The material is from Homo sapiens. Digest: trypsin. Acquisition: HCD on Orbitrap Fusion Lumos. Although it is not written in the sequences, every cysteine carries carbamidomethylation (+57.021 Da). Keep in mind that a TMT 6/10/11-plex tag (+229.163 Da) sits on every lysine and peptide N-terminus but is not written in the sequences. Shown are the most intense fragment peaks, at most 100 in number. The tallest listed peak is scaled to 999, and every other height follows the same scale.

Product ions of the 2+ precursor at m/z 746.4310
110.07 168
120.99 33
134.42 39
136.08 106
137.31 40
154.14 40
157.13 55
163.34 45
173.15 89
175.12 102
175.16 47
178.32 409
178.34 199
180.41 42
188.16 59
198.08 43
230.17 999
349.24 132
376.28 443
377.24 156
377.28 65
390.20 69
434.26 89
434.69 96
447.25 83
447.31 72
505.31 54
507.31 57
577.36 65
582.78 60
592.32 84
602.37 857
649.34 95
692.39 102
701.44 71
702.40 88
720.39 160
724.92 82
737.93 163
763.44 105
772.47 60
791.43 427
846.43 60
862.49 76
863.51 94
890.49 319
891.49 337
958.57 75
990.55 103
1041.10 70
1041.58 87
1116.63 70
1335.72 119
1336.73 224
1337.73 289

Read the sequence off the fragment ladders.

Since the precursor at m/z 746.4310 has charge 2+, its neutral mass is 1490.847 Da.

y ladder, starting at 19.018 for water plus a proton, read from the C-terminus:
y1 376.28: +357.26 = K(+229.16)
y2 505.31: +129.03 = E
y3 602.37: +97.06 = P
y4 701.44: +99.07 = V
y5 772.47: +71.03 = A
Taking the last y ion from MH+ leaves 719.38 = a gap (residues unknown)

b ladder from the N-terminus, baseline proton = 1.007:
b1 377.24: +376.23 = F with the terminal +229.16
b2 434.26: +57.02 = G
b4 592.32: +158.06 = a gap that could be A + S, or G + T
b5 649.34: +57.02 = G
b6 720.39: +71.05 = A
b7 791.43: +71.04 = A
b8 890.49: +99.06 = V
Last b -> MH+ - H2O (whole peptide): 583.35 = a gap (residues unknown)

Putting the steps together: FG[158.06]GAAVPEK. This is not a full sequence.

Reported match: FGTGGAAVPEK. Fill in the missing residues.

- TG: calculated 158.069, observed 158.06
Its calculated mass is 1490.850 Da, and the precursor gives 1490.847.

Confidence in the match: 99%
Assigned peaks: 230.17 (cleaved tag); 349.24 (a1); 376.28 (y1); 377.24 (b1); 434.26 (b2); 505.31 (y2); 507.31 (a3); 592.32 (b4); 602.37 (y3); 649.34 (b5); 692.39 (a6); 701.44 (y4); 720.39 (b6); 737.93 (precursor-NH3²⁺); 772.47 (y5); 791.43 (b7); 862.49 (a8); 890.49 (b8); 891.49 (b8 isotope); 1041.58 (y9-NH3)